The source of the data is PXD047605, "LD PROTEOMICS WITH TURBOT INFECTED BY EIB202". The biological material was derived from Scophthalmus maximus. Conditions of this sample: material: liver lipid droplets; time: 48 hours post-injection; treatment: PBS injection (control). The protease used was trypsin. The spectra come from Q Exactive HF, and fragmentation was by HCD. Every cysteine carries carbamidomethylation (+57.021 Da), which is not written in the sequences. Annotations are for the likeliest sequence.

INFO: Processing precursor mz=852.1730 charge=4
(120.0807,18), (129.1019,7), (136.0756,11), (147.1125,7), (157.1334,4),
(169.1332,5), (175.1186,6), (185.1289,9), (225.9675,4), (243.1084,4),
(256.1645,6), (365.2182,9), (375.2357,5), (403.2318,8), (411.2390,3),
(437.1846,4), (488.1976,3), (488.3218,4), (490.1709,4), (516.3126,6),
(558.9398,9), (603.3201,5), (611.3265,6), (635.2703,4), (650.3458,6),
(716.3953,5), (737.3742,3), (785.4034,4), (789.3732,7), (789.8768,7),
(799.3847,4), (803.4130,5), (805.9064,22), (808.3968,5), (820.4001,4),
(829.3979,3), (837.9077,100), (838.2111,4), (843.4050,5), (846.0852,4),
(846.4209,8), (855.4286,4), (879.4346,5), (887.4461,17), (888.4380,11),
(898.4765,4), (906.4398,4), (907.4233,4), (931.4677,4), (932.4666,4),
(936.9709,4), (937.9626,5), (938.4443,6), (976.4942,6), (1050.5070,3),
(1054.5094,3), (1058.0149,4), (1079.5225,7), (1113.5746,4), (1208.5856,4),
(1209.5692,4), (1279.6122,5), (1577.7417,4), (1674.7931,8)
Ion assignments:
ion	m/z
y1 +R	175.1186
y3 +HV	411.2390
y5 +AE	611.3265
y9	1113.5746
y13	1577.7417
y13++	789.3732
y14 +P	1674.7931
y14++	837.9077
y14+++	558.9398
y15++ +V	887.4461
y16++ +V	936.9709
y19++ +GGQ	1058.0149
b2 +IA	185.1289
b3 +A	256.1645
b4 +F	403.2318
b5 +I	516.3126
b7 +AE	716.3953
y14-CH4SO++	805.9064
y14-NH3++	829.3979
a2	157.1334
a4	375.2357
a5	488.3218
internal GGQ	243.1084
immonium F	120.0807
immonium Y	136.0756
y13++ isotope	789.8768
ID: IAAFIAESLQSCGGQVVPPM(ox)GYFQQVAEHVR, 90%
Chemical formula: C151H233N41O45S2; Calculated monoisotopic mass: 3404.6646 Da; Precursor mass error: -0.5 ppm; Intensity explained: 60%; Cleavages seen: 14 of 30; Order not fixed by the main ion series: I1-A2, A6-E7, S8-C12, G13-Q15, P19-Y22, F23-V26, A27-E28, H29-V30